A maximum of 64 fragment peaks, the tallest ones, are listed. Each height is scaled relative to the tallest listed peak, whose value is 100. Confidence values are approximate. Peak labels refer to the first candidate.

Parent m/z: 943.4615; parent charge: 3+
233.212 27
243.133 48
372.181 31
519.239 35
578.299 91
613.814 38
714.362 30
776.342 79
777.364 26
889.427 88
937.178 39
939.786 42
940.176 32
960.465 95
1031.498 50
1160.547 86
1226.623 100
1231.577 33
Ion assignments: 519.239 -> y4 | 776.342 -> y6 | 889.427 -> y7 | 960.465 -> y8 | 1031.498 -> y9 | 1160.547 -> y10 | 1231.577 -> y11 | 243.133 -> b2 | 714.362 -> b6 | 578.299 -> b10^2 | 1226.623 -> b11 | 613.814 -> b11^2 | 372.181 -> y3-H2O
Proposed sequence: LEVEKDELQAALEEAEAALEQEENK (confidence 0.90)
Mods: none
Formula: C119H194N30O49
Calculated monoisotopic mass: 2827.3611 Da
Intensity explained: 83%
Backbone bonds with an ion: 11 of 24
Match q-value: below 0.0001
Measured neutral mass: 2827.363 Da
Residues the ladder does not order: L1-E2, V3-D6, E7-A10, L12-E14, E20-Q21, E22-K25

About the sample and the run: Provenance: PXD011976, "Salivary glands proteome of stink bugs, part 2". The sample derives from Nezara viridula. Conditions of this sample: material: salivary glands; sex and stage: mature female; extract: soluble protein extract, trypsin digest. Digestion enzyme: trypsin. The experiment used Q Exactive Plus as its mass spectrometer.